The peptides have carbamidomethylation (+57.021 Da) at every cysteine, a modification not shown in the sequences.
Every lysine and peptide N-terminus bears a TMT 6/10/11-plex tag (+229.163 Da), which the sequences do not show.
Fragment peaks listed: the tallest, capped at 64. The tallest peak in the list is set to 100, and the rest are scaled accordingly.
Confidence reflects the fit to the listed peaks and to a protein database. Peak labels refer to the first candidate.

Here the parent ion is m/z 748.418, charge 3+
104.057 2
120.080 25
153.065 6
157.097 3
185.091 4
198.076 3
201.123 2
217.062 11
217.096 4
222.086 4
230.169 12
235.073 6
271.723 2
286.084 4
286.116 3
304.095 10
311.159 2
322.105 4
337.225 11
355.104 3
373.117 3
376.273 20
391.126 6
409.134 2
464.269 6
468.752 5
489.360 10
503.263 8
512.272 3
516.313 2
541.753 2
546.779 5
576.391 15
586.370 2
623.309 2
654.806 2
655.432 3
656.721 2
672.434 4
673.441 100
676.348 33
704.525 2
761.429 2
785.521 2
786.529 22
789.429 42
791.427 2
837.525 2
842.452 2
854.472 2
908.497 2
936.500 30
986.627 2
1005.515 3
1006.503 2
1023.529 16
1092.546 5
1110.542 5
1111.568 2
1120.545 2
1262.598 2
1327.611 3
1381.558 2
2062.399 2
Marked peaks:
| m/z | ion |
|---|---|
| 376.27 | y1 +K |
| 489.36 | y2 +L |
| 576.39 | y3 +S |
| 673.44 | y4 +P |
| 337.23 | y4^2+ |
| 786.53 | y5 +L |
| 464.27 | b2 +FS |
| 676.35 | b4 +PD |
| 789.43 | b5 +I |
| 936.50 | b6 +F |
| 1023.53 | b7 +S |
| 655.43 | y4-H2O |
| 1005.52 | b7-H2O |
| 1092.55 | b8-H2O |
| 157.10 | int(SP-CO) |
| 185.09 | int(SP) |
| 201.12 | int(SI) |
| 217.06 | int(SM[Oxidation]-H2O) |
| 235.07 | int(SM[Oxidation]) |
| 304.10 | int(SSM[Oxidation]-H2O) |
| 322.11 | int(SSM[Oxidation]) |
| 409.13 | int(SSM[Oxidation]S) |
| 120.08 | immonium F |
| 230.17 | tag ion |
Match: FSPDIFSSM[Oxidation]SILPSLK - very high
Calculated monoisotopic mass: 2242.2325 Da
Bond coverage: 10 of 15
Protein: Enhancer of mRNA-decapping protein 4 (EDC4, A0A1D5P1Q3)
Protein positions: 395-410
Measured neutral mass: 2242.232 Da
Residues the ladder does not order: F1-S2, P3-D4, S8-I11

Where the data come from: Organism of origin: Gallus gallus. Conditions of this sample: strain: specific-pathogen-free chicken; material: bursa of Fabricius; fraction: 8. For digestion, trypsin was used. MS instrument: Q Exactive Plus | fragmentation: HCD.